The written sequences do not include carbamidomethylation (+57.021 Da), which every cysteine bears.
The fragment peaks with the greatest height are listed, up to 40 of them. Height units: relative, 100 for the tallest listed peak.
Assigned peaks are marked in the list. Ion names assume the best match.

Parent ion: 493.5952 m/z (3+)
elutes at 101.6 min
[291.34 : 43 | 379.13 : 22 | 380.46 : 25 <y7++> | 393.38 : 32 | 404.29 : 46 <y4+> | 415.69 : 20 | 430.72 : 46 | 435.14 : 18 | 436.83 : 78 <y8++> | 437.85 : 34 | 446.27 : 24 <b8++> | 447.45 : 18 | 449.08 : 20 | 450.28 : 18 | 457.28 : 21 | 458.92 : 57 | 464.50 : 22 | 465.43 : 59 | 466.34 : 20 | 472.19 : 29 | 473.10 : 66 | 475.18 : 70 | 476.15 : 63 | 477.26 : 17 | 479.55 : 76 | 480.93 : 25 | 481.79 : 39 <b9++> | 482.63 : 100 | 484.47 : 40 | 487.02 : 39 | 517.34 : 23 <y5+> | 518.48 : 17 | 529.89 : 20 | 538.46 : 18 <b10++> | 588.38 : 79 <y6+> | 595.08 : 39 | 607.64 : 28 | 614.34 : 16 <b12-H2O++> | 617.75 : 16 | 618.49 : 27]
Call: MSADAMLK[+43.0058]ALLGSK
Confidence: strong, 90%
Chemical formula: C62H111N17O20S2
Theoretical neutral mass: 1477.7633 Da
Precursor mass error: +0.3 ppm
Observed mass: 1477.764 Da

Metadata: Biological source: Mus musculus. Protein cleavage by trypsin. Setup: LTQ Orbitrap Elite, CID. The fragment scans are low resolution (about ±0.5 m/z).